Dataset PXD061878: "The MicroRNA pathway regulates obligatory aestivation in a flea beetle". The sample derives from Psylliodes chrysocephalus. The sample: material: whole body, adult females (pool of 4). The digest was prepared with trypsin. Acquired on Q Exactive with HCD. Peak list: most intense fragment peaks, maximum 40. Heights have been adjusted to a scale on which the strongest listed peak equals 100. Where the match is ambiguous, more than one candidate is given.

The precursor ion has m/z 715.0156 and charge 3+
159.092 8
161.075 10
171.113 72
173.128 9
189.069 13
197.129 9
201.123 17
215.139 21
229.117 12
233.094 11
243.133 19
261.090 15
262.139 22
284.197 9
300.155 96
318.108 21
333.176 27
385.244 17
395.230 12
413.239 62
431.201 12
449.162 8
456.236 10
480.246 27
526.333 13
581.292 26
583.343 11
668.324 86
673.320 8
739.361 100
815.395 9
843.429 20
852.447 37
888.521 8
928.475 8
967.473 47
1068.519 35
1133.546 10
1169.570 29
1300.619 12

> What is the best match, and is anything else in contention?
AVEILGMEMTTDLASTFADK
P(correct): 0.99
Runners-up: n/a

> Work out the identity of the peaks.
161.075 → GM-CO internal
171.113 → b2+
189.069 → GM internal
201.123 → VE-CO internal
215.139 → EI-CO internal
229.117 → VE internal
233.094 → MT internal
243.133 → EI internal
261.090 → ME internal
262.139 → y2+
284.197 → ILG internal
300.155 → b3+
333.176 → y3+
385.244 → a4+
395.230 → b4-H2O+
413.239 → b4+
480.246 → y4+
581.292 → y5+
583.343 → b6+
668.324 → y6+
739.361 → y7+
843.429 → b8+
852.447 → y8+
967.473 → y9+
1068.519 → y10+
1169.570 → y11+
1300.619 → y12+